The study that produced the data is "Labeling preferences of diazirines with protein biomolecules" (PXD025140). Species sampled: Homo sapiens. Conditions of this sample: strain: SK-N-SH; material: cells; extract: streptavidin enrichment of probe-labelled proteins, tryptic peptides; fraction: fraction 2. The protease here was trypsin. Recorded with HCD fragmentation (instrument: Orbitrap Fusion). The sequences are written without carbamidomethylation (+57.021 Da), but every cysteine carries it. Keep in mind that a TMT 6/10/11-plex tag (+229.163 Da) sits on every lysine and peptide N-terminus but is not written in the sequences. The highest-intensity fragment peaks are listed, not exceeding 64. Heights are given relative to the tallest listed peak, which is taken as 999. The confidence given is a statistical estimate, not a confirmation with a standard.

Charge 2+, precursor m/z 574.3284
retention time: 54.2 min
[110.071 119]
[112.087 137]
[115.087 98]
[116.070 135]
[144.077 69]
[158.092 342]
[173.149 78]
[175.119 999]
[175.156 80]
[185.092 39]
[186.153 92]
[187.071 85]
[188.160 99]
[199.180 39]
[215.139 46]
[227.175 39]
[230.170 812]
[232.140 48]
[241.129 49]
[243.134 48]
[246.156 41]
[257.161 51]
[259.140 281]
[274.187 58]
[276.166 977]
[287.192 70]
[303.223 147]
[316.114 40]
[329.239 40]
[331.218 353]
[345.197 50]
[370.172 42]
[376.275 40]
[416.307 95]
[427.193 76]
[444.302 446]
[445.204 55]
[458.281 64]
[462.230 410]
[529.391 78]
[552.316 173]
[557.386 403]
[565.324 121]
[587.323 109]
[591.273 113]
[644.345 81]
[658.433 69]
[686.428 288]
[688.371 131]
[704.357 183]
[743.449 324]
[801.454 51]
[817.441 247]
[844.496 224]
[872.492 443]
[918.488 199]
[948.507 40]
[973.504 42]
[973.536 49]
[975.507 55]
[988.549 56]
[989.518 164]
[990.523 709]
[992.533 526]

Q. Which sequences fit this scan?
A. TLLEGETR
Conf.: confident
Alternatives: n/a

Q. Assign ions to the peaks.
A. 175.119 = y1 | 276.166 = y2 | 462.230 = y4 | 591.273 = y5 | 704.357 = y6 | 817.441 = y7 | 331.218 = b1 | 444.302 = b2 | 557.386 = b3 | 686.428 = b4 | 743.449 = b5 | 872.492 = b6 | 973.536 = b7 | 158.092 = y1-17 | 259.140 = y2-17 | 445.204 = y4-17 | 303.223 = a1 | 416.307 = a2 | 529.391 = a3 | 658.433 = a4 | 844.496 = a6 | 565.324 = parent-18^2+ | 187.071 = int EG | 199.180 = int LL-28 | 215.139 = int LE-28 | 227.175 = int LL | 243.134 = int LE | 316.114 = int EGE | 112.087 = Imm-R-17 | 230.170 = tag ion

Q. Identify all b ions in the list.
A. b1, b2, b3, b4, b5, b6 and b7.

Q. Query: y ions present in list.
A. y1, y2, y4, y5, y6 and y7.

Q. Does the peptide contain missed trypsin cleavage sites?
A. Zero.